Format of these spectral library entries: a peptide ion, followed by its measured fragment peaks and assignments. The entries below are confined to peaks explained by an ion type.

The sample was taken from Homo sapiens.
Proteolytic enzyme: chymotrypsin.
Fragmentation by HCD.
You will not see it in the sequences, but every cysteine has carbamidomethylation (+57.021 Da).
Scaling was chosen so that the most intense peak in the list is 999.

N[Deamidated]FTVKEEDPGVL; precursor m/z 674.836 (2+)
<pre>
- 132.10 97 [y1]
- 155.08 82 [int PG]
- 231.17 86 [y2]
- 235.11 245 [a2]
- 254.15 92 [int PGV]
- 263.10 115 [b2]
- 346.14 103 [b3-H2O]
- 364.15 108 [b3]
- 385.25 167 [y4]
- 399.15 62 [int EDPG]
- 445.21 93 [b4-H2O]
- 502.22 85 [int KEED]
- 550.75 71 [b10-H2O(2+)]
- 849.40 103 [b7]
- 886.45 57 [y8]
- 946.42 59 [b8-H2O]
- 964.43 415 [b8]
- 1100.49 90 [b10-H2O]
- 1118.50 999 [b10]
- 1217.57 105 [b11]
</pre>
ID confidence: 0.99